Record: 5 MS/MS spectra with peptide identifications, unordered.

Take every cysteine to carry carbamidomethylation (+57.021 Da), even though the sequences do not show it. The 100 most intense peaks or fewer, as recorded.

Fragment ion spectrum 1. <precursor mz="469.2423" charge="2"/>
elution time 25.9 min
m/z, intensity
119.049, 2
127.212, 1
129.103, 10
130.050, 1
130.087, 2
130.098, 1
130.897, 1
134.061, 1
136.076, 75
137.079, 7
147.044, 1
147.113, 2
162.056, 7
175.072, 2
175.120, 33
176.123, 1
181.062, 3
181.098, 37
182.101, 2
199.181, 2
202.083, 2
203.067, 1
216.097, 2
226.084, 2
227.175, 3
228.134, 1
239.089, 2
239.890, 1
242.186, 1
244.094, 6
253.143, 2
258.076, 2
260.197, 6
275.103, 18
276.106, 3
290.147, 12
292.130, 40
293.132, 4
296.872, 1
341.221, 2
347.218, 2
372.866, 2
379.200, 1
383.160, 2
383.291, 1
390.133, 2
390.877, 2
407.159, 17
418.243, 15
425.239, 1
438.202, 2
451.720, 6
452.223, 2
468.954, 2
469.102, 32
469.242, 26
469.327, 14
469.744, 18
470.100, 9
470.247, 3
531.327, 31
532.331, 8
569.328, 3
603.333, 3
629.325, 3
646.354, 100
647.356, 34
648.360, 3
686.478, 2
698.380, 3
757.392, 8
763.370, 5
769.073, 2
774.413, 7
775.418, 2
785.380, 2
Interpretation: YQDLKDR
Match probability: 0.99
Intensity explained: 72% | Protein: Mesencephalic astrocyte-derived neurotrophic factor (MANF, P55145) | Residues whose order the peaks leave open: none
What each peak is:
136.076: immonium Y
137.079: immonium Y M+1
175.120: y1
176.123: y1 M+1
216.097: internal-QD-CO
242.186: internal-LK
244.094: internal-QD
275.103: b2-NH3
276.106: b2-NH3 M+1
290.147: y2
292.130: b2
293.132: b2 M+1
379.200: y6-NH3^2
390.133: b3-NH3
407.159: b3
418.243: y3
469.242: p^2
469.744: p^2 M+1
470.247: p^2 M+2
531.327: y4
532.331: y4 M+1
629.325: y5-NH3
646.354: y5
647.356: y5 M+1
648.360: y5 M+2
757.392: y6-NH3
763.370: b6
774.413: y6
775.418: y6 M+1

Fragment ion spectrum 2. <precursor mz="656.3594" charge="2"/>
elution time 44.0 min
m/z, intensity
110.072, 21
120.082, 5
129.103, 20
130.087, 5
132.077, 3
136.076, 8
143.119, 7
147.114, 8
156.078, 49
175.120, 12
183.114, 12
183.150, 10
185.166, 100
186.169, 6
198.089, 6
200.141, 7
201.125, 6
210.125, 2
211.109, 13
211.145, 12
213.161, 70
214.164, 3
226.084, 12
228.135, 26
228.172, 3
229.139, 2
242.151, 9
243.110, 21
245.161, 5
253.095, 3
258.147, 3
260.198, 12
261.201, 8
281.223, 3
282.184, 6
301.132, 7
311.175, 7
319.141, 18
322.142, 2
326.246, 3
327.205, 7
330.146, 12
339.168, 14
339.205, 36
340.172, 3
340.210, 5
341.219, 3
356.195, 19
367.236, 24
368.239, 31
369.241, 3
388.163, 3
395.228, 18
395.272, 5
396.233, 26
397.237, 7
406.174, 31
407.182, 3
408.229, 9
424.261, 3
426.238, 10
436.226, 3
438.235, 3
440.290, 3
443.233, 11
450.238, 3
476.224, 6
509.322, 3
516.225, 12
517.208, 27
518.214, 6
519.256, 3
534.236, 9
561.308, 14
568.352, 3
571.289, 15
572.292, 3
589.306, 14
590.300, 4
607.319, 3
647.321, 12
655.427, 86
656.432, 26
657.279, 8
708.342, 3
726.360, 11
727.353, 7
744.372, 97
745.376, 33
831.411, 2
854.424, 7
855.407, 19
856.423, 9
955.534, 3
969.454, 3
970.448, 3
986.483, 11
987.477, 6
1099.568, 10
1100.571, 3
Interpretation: LVLNQPLQSYH
Match probability: 0.99
Intensity explained: 59% | Protein: Protein-glutamine gamma-glutamyltransferase 4 (TGM4, P49221) | Residues whose order the peaks leave open: L1-V2
What each peak is:
110.072: immonium H
136.076: immonium Y
156.078: y1
183.150: internal-PL-CO
185.166: a2
186.169: a2 M+1
200.141: internal-LN-CO
211.145: internal-PL
213.161: b2
214.164: b2 M+1
228.135: internal-LN
229.139: internal-LN M+1
242.151: internal-LQ
243.110: internal-NQ
301.132: y2-H2O
319.141: y2
326.246: b3
327.205: internal-VLN
339.205: internal-QPL
340.210: internal-QPL M+1
356.195: internal-LNQ
388.163: y3-H2O
406.174: y3
407.182: y3 M+1
426.238: internal-PLQS
440.290: b4
516.225: y4-H2O
517.208: y4-NH3
518.214: y4-NH3 M+1
534.236: y4
568.352: b5
589.306: internal-PLQSY
647.321: y5
726.360: y6-H2O
727.353: y6-NH3
744.372: y6
745.376: y6 M+1
854.424: y7-H2O
855.407: y7-NH3
969.454: y8-NH3
986.483: y8
987.477: y8 M+1
1099.568: y9
1100.571: y9 M+1

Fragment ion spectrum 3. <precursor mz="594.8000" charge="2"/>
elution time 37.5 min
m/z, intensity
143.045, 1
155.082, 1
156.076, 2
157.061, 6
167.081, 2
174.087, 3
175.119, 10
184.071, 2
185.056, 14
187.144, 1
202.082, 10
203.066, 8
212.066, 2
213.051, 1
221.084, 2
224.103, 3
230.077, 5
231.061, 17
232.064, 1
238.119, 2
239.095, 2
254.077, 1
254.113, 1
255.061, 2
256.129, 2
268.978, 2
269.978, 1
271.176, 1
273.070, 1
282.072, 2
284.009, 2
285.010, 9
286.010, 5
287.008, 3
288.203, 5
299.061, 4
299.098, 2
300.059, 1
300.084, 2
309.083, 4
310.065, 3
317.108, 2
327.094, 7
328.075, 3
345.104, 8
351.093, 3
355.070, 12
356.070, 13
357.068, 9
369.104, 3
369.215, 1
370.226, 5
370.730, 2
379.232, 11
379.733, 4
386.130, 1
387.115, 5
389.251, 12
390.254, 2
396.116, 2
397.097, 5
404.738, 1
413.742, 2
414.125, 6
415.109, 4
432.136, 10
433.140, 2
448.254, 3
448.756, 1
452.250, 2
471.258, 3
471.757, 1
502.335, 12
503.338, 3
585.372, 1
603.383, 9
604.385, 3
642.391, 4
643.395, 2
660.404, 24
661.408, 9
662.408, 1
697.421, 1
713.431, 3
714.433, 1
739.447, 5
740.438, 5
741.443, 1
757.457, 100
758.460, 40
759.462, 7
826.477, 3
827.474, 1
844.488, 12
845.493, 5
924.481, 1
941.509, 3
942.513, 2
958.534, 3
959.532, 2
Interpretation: DDNSPGTLTLR
Match probability: 0.99
Intensity explained: 74% | Protein: Cell division cycle-associated protein 3 (CDCA3, Q99618) | Residues whose order the peaks leave open: none
What each peak is:
155.082: internal-PG
174.087: internal-NS-CO
175.119: y1
184.071: internal-NS-H2O
202.082: internal-NS
203.066: a2
213.051: b2-H2O
230.077: internal-DN
231.061: b2
232.064: b2 M+1
238.119: internal-PGT-H2O
256.129: internal-PGT
271.176: y2-NH3
288.203: y2
317.108: a3
327.094: b3-H2O
328.075: b3-NH3
345.104: b3
369.215: internal-PGTL
370.226: y7-H2O^2
370.730: y7-H2O^2 M+1
379.232: y7^2
379.733: y7^2 M+1
389.251: y3
390.254: y3 M+1
413.742: y8-H2O^2
414.125: b4-H2O
415.109: b4-NH3
432.136: b4
433.140: b4 M+1
471.258: y9-NH3^2
471.757: y9-NH3^2 M+1
502.335: y4
503.338: y4 M+1
585.372: y5-H2O
603.383: y5
604.385: y5 M+1
642.391: y6-H2O
643.395: y6-H2O M+1
660.404: y6
661.408: y6 M+1
662.408: y6 M+2
739.447: y7-H2O
740.438: y7-NH3
741.443: y7-NH3 M+1
757.457: y7
758.460: y7 M+1
759.462: y7 M+2
826.477: y8-H2O
827.474: y8-H2O M+1
844.488: y8
845.493: y8 M+1
941.509: y9-NH3
942.513: y9-NH3 M+1
958.534: y9
959.532: y9 M+1

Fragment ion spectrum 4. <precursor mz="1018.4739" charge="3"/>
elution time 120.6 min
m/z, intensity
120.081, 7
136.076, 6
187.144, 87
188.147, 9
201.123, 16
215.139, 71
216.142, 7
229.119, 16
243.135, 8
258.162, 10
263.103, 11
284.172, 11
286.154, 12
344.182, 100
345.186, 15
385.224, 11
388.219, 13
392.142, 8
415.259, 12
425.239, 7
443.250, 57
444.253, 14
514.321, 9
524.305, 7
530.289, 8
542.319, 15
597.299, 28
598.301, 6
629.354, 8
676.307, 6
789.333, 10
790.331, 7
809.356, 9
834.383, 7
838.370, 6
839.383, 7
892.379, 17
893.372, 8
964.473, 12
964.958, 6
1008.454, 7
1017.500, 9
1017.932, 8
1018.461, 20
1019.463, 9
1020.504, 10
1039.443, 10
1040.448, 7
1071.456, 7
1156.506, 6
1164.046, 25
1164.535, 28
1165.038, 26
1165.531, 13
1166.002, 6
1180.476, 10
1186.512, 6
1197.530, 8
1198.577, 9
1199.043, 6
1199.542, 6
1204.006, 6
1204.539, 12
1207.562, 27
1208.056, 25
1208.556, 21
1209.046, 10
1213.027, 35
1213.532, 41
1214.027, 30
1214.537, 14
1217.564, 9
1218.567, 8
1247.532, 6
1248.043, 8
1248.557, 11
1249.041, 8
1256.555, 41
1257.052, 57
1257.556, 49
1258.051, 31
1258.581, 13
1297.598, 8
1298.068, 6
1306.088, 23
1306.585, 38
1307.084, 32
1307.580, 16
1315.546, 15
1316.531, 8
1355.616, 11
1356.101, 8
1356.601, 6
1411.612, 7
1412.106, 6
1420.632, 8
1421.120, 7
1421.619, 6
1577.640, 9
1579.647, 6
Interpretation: TLEVVSPSQSVTGSAGHTPYYQ(+0.98)SPTDEKS
Match probability: 0.90
Intensity explained: 60% | Protein: Microtubule-associated protein 1B (MAP1B, P46821) | Residues whose order the peaks leave open: T1-L2, P7-T18, P19-Y21, Q22-S23, P24-S29
What each peak is:
136.076: immonium Y
187.144: a2
188.147: a2 M+1
201.123: internal-VT
215.139: b2
216.142: b2 M+1
229.119: internal-EV
243.135: internal-LE
344.182: b3
345.186: b3 M+1
425.239: b4-H2O
443.250: b4
444.253: b4 M+1
514.321: a5
524.305: b5-H2O
542.319: b5
629.354: b6
676.307: y6
892.379: y8
1204.539: y23-NH3^2
1213.027: y23^2
1213.532: y23^2 M+1
1214.027: y23^2 M+2
1214.537: y23^2 M+3
1247.532: y24-H2O^2
1248.043: y24-H2O^2 M+1
1256.555: y24^2
1257.052: y24^2 M+1
1257.556: y24^2 M+2
1258.051: y24^2 M+3
1297.598: y25-NH3^2
1306.088: y25^2
1306.585: y25^2 M+1
1307.084: y25^2 M+2
1307.580: y25^2 M+3
1315.546: y11
1355.616: y26^2
1411.612: y27-NH3^2
1412.106: y27-NH3^2 M+1

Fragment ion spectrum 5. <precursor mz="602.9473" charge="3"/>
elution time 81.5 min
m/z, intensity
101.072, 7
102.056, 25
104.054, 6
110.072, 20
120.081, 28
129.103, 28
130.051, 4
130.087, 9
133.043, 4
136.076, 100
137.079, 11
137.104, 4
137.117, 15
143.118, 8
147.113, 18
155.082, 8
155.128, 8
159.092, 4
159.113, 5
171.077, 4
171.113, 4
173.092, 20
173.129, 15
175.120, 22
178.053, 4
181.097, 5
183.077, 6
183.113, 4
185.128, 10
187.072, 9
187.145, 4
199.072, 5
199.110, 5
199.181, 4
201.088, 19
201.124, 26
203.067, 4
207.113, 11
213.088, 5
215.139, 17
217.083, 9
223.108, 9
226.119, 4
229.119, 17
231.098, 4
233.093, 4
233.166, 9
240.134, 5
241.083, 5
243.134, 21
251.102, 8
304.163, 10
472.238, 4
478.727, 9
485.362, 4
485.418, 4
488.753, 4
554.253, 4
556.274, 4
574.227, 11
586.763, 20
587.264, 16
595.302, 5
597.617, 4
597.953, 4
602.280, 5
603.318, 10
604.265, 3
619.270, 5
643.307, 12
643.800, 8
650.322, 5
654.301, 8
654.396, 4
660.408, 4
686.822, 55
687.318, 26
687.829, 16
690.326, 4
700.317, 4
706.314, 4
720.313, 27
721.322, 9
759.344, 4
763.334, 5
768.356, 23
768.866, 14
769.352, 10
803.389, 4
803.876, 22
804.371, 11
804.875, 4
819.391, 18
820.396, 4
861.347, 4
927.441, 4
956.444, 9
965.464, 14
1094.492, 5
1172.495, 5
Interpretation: EAAYSLSEHVTGEEER
Match probability: 0.99
Intensity explained: 55% | Protein: Integrin alpha-9 (ITGA9, Q13797) | Residues whose order the peaks leave open: E1-A2, S7-E8, G12-E14
What each peak is:
102.056: a1
110.072: immonium H
136.076: immonium Y
137.079: immonium Y M+1
173.092: a2
173.129: internal-SL-CO
175.120: y1
183.077: b2-H2O
183.113: internal-SL-H2O
187.072: internal-GE
199.072: internal-SE-H2O
201.088: b2
201.124: internal-SL
217.083: internal-SE
223.108: internal-YS-CO
233.093: internal-YS-H2O
251.102: internal-YS
304.163: y2
478.727: y8^2
586.763: y10^2
587.264: y10^2 M+1
619.270: y5
643.307: y11^2
686.822: y12^2
687.318: y12^2 M+1
720.313: y6
721.322: y6 M+1
759.344: y13-H2O^2
768.356: y13^2
803.876: y14^2
804.371: y14^2 M+1
804.875: y14^2 M+2
819.391: y7
820.396: y7 M+1
956.444: y8

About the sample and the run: Biological source: Homo sapiens. MS2 fragmentation method: HCD.